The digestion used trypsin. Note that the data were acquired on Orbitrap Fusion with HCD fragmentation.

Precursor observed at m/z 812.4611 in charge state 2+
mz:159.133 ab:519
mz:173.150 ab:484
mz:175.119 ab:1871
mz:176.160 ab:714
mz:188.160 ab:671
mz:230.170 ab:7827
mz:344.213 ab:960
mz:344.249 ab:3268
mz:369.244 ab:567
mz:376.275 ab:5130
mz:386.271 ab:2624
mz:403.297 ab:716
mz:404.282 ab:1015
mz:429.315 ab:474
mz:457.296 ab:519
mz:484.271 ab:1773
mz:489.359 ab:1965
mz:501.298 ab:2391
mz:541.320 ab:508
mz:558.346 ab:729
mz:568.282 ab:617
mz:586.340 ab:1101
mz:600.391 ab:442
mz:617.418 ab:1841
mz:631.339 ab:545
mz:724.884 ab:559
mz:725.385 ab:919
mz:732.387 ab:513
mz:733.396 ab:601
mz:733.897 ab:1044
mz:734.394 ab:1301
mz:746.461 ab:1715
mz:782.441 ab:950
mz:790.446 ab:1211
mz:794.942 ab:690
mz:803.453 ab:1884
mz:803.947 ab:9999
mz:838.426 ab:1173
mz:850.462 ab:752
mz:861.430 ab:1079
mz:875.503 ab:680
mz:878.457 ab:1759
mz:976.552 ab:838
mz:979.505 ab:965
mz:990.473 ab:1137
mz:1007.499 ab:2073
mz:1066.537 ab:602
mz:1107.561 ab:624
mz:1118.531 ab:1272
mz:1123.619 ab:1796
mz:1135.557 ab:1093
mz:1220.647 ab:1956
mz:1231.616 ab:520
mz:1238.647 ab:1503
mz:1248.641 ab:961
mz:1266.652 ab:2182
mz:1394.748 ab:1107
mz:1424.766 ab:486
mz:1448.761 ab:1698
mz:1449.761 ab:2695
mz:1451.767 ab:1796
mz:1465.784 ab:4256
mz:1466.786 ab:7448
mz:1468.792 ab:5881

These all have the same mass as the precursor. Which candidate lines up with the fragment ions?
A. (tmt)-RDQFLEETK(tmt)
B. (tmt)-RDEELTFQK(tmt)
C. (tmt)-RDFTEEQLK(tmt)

Answer: C ((tmt)-RDFTEEQLK(tmt)). Matched ions (b and y): 6 for A, 6 for B and 15 for C.

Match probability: 0.99
Labelled peaks: 376.275 is y1, 489.359 is y2, 617.418 is y3, 746.461 is y4, 875.503 is y5, 976.552 is y6, 1123.619 is y7, 1238.647 is y8, 386.271 is b1, 501.298 is b2, 878.457 is b5, 1007.499 is b6, 1135.557 is b7, 568.282 is b7^2+, 1248.641 is b8, 600.391 is y3-NH3, 1220.647 is y8-H2O, 484.271 is b2-NH3, 631.339 is b3-NH3, 732.387 is b4-NH3, 861.430 is b5-NH3, 990.473 is b6-NH3, 1118.531 is b7-NH3, 1231.616 is b8-NH3, 850.462 is a5, 979.505 is a6, 1107.561 is a7, 803.453 is precursor-H2O^2+, 803.947 is precursor-NH3^2+, 230.170 is tag ion